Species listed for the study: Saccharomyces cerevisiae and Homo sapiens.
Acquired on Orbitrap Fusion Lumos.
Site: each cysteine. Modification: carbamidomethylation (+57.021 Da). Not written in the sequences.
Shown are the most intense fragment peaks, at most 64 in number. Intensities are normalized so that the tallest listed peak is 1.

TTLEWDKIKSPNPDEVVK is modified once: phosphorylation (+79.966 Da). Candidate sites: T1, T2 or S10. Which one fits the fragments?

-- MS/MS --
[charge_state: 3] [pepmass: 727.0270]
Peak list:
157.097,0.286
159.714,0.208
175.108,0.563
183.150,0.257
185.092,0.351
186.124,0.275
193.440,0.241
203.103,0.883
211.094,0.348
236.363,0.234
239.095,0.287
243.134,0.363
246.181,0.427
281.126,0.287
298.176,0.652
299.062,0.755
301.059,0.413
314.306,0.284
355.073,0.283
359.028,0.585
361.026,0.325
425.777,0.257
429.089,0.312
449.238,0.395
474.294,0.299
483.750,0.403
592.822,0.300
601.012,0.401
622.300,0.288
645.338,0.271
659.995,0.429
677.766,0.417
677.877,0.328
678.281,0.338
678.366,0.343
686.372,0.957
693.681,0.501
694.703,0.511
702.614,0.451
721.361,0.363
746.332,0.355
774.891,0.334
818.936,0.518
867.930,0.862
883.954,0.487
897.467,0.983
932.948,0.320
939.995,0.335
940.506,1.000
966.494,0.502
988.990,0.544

The position is S10, as in TTLEWDKIKS(+79.97)PNPDEVVK. There is a fit between b2 at 203.103, y14++ at 867.930 and y16++ at 988.990 and S10, and none between b2 at 203.103, y14++ at 867.930 and y16++ at 988.990 and T2. S10, not T1, is consistent with b2 at 203.103, y14++ at 867.930 and y16++ at 988.990.

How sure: 99%
Fragment assignments: 175.11 (a2), 185.09 (b2-H2O), 203.10 (b2), 243.13 (internal-LE), 246.18 (y2), 298.18 (b3-H2O), 449.24 (y8++), 474.29 (y4), 483.75 (y9-H3PO4++), 592.82 (b10-H3PO4++), 686.37 (y6), 746.33 (b6), 774.89 (y13++), 818.94 (y14-H3PO4++), 867.93 (y14++), 897.47 (y8), 940.00 (y16-H3PO4++), 966.49 (y9-H3PO4), 988.99 (y16++)